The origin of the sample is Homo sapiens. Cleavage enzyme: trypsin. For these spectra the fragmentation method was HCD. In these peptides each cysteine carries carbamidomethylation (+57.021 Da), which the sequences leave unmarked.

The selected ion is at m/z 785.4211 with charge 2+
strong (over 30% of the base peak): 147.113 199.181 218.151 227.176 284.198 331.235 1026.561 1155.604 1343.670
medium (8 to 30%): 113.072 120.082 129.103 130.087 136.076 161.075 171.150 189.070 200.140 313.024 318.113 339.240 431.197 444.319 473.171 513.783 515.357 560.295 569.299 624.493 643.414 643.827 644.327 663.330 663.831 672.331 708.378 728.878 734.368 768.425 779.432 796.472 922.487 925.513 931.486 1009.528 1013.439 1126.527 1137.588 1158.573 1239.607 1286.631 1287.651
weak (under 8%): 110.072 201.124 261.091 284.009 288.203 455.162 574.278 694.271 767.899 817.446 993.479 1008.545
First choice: LLGMETEH[Oxidation]QALLAK, 0.99
PTMs: oxidation on H8 | Elemental formula: C68H116N18O22S | Taxon: Homo sapiens | Precursor neutral mass: 1568.828 Da
Matched peaks: y1 147.11 | y2 218.15 | y3 331.24 | y4 444.32 | y5 515.36 | y6 643.41 | y7 796.47 | y8 925.51 | y9 1026.56 | y9²⁺ 513.78 | y10 1155.60 | y11²⁺ 643.83 | y12 1343.67 | y12²⁺ 672.33 | y13²⁺ 728.88 | b2 227.18 | b3 284.20 | b10 1126.53 | b11 1239.61 | y1-H2O 129.10 | y1-NH3 130.09 | y2-H2O 200.14 | y2-NH3 201.12 | y9-H2O 1008.55 | y9-NH3 1009.53 | y10-H2O 1137.59 | y10-H2O²⁺ 569.30 | y12-H2O²⁺ 663.33 | a2 199.18 | internal-GM-CO 161.08 | internal-GM 189.07 | internal-ME 261.09 | internal-GME 318.11 | internal-LGME 431.20 | H immonium 110.07 | y11²⁺ M+1 644.33 | y12-H2O²⁺ M+1 663.83